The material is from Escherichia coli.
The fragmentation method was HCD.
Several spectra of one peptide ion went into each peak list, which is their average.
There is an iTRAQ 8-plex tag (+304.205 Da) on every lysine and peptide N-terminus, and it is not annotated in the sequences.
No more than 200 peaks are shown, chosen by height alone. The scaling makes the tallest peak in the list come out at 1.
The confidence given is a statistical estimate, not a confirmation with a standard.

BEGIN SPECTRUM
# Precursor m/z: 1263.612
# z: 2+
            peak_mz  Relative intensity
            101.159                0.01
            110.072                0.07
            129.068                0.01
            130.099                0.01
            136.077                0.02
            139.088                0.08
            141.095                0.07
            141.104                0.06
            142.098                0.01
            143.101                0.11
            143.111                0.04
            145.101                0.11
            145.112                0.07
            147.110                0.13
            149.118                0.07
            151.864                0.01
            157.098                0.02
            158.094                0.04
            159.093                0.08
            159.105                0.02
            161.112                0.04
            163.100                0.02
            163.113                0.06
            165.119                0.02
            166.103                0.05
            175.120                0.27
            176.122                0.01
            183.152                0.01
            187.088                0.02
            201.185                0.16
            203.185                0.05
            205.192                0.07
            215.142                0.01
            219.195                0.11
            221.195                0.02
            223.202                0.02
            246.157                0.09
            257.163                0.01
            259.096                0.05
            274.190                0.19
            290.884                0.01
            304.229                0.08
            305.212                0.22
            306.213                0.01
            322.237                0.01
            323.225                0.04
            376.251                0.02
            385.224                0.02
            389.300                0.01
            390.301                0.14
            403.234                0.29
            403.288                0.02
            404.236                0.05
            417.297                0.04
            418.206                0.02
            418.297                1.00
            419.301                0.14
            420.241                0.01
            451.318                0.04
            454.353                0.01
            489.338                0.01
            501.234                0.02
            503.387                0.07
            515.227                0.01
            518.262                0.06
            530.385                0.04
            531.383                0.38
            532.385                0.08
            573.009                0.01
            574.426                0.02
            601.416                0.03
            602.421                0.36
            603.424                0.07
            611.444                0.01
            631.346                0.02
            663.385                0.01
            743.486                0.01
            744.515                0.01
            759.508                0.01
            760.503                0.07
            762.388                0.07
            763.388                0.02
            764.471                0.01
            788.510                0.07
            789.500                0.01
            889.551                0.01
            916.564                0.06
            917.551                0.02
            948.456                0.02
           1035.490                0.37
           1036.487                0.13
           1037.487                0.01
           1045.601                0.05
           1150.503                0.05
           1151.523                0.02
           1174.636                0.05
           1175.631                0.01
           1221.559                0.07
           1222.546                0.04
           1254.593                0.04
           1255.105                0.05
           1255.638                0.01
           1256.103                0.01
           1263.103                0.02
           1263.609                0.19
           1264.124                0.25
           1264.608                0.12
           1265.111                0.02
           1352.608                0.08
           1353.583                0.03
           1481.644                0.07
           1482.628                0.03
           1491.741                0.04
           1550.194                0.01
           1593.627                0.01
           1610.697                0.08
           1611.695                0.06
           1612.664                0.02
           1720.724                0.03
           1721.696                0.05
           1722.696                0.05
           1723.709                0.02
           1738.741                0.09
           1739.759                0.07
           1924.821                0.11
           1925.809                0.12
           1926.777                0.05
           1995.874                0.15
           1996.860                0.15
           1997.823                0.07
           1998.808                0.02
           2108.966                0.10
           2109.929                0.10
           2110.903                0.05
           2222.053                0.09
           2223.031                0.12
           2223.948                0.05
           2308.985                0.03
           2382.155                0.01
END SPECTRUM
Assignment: LIAWQEEMADSGEMLDEVR
Reliability: 0.99
Molecular formula: C101[13C]7H172N27[15N]O37S2
Calculated monoisotopic mass: 2525.2085 Da
Bond coverage: 17 of 18
From protein: GTP pyrophosphokinase (relA, P0AG20)
Protein's organism: Escherichia coli
Order taken from the database: G12-E13
Peak annotations: 158.094 [y(1)-17], 159.093 [immonium W], 175.120 [y(1)], 176.122 [y(1)+i], 257.163 [y(2)-17], 259.096 [internal EE], 274.190 [y(2)], 305.212 [intact tag], 306.213 [intact tag+i], 385.224 [y(3)-18], 390.301 [a(1)], 403.234 [y(3)], 404.236 [y(3)+i], 418.297 [b(1)], 419.301 [b(1)+i], 501.234 [y(4)-17], 503.387 [a(2)], 515.227 [internal AWQE], 518.262 [y(4)], 531.383 [b(2)], 532.385 [b(2)+i], 574.426 [a(3)], 602.421 [b(3)], 603.424 [b(3)+i], 631.346 [y(5)], 760.503 [a(4)], 762.388 [y(6)], 763.388 [y(6)+i], 788.510 [b(4)], 789.500 [b(4)+i], 916.564 [b(5)], 948.456 [y(8)], 1035.490 [y(9)], 1036.487 [y(9)+i], 1037.487 [y(9)+2i], 1045.601 [b(6)], 1150.503 [y(10)], 1151.523 [y(10)+i], 1174.636 [b(7)], 1175.631 [b(7)+i], 1221.559 [y(11)], 1222.546 [y(11)+i], 1254.593 [p-18(2+)], 1255.105 [p-18(2+)+i], 1263.609 [p(2+)], 1264.124 [p(2+)+i], 1264.608 [p(2+)+2i], 1265.111 [p(2+)+3i], 1352.608 [y(12)], 1481.644 [y(13)], 1482.628 [y(13)+i], 1491.741 [b(10)], 1593.627 [y(14)-17], 1610.697 [y(14)], 1611.695 [y(14)+i], 1720.724 [y(15)-18], 1721.696 [y(15)-17], 1722.696 [y(15)-17+i], 1723.709 [y(15)-17+2i], 1738.741 [y(15)], 1739.759 [y(15)+i], 1924.821 [y(16)], 1925.809 [y(16)+i], 1995.874 [y(17)], 1996.860 [y(17)+i], 2108.966 [y(18)]